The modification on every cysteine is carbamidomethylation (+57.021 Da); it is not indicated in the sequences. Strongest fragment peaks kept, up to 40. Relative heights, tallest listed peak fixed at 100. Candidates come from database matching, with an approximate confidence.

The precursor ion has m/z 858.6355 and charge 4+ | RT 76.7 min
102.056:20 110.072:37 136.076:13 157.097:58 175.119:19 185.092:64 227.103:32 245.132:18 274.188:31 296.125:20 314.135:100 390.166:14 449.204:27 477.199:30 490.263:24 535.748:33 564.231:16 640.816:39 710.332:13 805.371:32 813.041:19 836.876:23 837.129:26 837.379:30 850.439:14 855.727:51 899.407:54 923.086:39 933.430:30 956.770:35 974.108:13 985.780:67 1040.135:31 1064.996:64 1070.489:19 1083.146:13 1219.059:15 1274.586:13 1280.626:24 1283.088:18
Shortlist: {"SPEYSTAMGAGGGHPEAFESSTPLHQAEDSQ[+0.9840]VR": 0.99}
PTMs: deamidation on Q31
Molecular formula: C144H215N41O55S
Calculated monoisotopic mass: 3430.5008 Da
Matched intensity: 95%
Bond coverage: 17 of 32
Organism: Homo sapiens
Neutral mass: 3430.513 Da
Order not fixed by the main ion series: G9-A10, G11-H14, P15-T22, P23-L24, A27-D29, S30-Q31
Labelled peaks: 175.119 (y1) | 274.188 (y2) | 490.263 (y4) | 805.371 (y7) | 933.430 (y8) | 1070.489 (y9) | 535.748 (y9(2+)) | 1280.626 (y11) | 640.816 (y11(2+)) | 1064.996 (y19(2+)) | 710.332 (y19(3+)) | 1219.059 (y23(2+)) | 813.041 (y23(3+)) | 1283.088 (y25(2+)) | 855.727 (y25(3+)) | 899.407 (y26(3+)) | 923.086 (y27(3+)) | 956.770 (y28(3+)) | 985.780 (y29(3+)) | 1040.135 (y30(3+)) | 1083.146 (y31(3+)) | 836.876 (y32(4+)) | 185.092 (b2) | 314.135 (b3) | 477.199 (b4) | 564.231 (b5) | 296.125 (b3-H2O) | 157.097 (a2) | 449.204 (a4) | 227.103 (int(PE)) | 390.166 (int(PEY)) | 102.056 (immonium E) | 110.072 (immonium H) | 136.076 (immonium Y) | 837.129 (y32(4+) M+1) | 837.379 (y32(4+) M+2)

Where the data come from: Sample organism: Homo sapiens. Conditions of this sample: material: saliva; clinical group: healthy; fraction: 2. The digestion used trypsin. Which fragmentation method? HCD.